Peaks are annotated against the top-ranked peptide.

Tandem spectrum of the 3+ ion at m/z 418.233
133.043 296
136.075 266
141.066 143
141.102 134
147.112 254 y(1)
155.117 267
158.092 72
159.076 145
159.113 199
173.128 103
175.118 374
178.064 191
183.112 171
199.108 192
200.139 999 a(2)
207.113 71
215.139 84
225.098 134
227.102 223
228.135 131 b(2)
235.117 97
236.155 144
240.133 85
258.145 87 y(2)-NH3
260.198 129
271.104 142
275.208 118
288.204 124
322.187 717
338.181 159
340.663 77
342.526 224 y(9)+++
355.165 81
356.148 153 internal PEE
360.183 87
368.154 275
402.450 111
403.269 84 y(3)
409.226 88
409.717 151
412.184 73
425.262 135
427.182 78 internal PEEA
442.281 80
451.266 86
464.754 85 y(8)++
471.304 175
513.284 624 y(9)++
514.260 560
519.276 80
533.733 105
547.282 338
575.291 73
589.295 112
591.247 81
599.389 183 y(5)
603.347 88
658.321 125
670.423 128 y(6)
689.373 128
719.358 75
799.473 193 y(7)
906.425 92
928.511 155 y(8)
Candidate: NIPEEAPVKQK (prob. 99%)
Modified residues: none | Chemical formula: C55H93N15O18 | Matched intensity: 30% | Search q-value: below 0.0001 | Order not fixed by the main ion series: N1-I2, P7-V8, K9-Q10

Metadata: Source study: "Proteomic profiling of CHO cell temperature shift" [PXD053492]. Organism(s): Cricetulus griseus. Sample details: strain: CHO-K1 (monoclonal antibody producing); material: cells; medium: SFM-II; treatment: 37 °C (no shift). The peptides result from digestion with trypsin. Mass spectrometer Orbitrap Eclipse, fragmentation HCD.